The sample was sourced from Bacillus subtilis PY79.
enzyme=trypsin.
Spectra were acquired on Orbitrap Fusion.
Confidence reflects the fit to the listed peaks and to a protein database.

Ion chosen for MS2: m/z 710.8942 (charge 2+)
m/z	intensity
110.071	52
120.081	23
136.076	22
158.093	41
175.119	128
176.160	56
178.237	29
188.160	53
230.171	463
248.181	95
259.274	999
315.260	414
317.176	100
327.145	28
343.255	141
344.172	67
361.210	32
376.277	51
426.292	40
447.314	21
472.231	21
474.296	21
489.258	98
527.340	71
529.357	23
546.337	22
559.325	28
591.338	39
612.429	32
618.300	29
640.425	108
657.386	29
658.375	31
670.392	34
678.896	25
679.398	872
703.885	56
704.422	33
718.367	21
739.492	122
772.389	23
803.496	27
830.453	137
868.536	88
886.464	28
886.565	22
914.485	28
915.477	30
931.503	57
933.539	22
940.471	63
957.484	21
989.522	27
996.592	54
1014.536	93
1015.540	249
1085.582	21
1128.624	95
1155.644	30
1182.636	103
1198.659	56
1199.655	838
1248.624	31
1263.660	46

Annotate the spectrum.
y1 (175.119), y3 (489.258), y4 (618.300), y6 (830.453), y7 (931.503), b1 (343.255), b3 (591.338), b4 (704.422), b5 (803.496), y1-NH3 (158.093), y2-NH3 (344.172), y3-NH3 (472.231), y8-CH4SO (1014.536), b2-CH4SO (426.292), b3-CH4SO (527.340), b4-CH4SO (640.425), b5-CH4SO (739.492), b6-CH4SO (868.536), b7-CH4SO (996.592), a1 (315.260), p-CH4SO 2+ (678.896), cleaved tag (230.171)

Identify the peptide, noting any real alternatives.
{"[+229.1629]-IM[+15.9949]TLVEQWR": "99%"}

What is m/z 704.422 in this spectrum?
At m/z 704.422: b4, corresponding to the first 4 residues (IMTL), charge 1+.